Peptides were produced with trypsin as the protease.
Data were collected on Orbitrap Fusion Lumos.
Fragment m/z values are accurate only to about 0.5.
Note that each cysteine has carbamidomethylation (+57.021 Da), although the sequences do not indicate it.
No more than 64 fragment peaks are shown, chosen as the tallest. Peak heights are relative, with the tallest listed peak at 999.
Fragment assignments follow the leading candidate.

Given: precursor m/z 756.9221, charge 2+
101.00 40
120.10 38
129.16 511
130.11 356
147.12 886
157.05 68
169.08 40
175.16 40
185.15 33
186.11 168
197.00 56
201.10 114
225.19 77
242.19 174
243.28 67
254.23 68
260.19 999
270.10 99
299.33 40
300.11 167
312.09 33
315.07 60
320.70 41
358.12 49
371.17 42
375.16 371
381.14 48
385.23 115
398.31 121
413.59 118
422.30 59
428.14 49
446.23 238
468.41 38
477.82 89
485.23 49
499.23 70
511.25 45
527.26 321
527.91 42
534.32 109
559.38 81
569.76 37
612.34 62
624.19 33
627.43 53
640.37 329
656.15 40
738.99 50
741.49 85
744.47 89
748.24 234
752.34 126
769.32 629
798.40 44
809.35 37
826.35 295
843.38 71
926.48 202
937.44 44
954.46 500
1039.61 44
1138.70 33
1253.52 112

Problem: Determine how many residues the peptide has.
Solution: The peptide is 13 residues long.

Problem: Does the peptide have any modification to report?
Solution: Negative.

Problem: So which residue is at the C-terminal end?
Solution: The residue is lysine (K).

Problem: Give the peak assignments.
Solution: 147.12 = y_1 | 260.19 = y_2 | 375.16 = y_3 | 446.23 = y_4 | 559.38 = y_5 | 744.47 = y_7 | 270.10 = b_2 | 398.31 = b_3 | 527.26 = b_4 | 640.37 = b_5 | 769.32 = b_6 | 385.23 = b_6^2 | 826.35 = b_7 | 413.59 = b_7^2 | 954.46 = b_8 | 477.82 = b_8^2 | 534.32 = b_9^2 | 1138.70 = b_10 | 1253.52 = b_11 | 358.12 = y_3-NH3 | 381.14 = b_3-NH3 | 752.34 = b_6-NH3 | 809.35 = b_7-NH3 | 937.44 = b_8-NH3 | 129.16 = a_1 | 499.23 = a_4 | 612.34 = a_5 | 741.49 = a_6 | 798.40 = a_7 | 926.48 = a_8 | 1039.61 = a_9 | 242.19 = a_2 or y_2-H2O

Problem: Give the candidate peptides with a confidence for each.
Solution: RLQELEGQIADLK
Conf.: very strong, 99%

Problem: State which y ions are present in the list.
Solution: y1, y2, y3, y4, y5 and y7.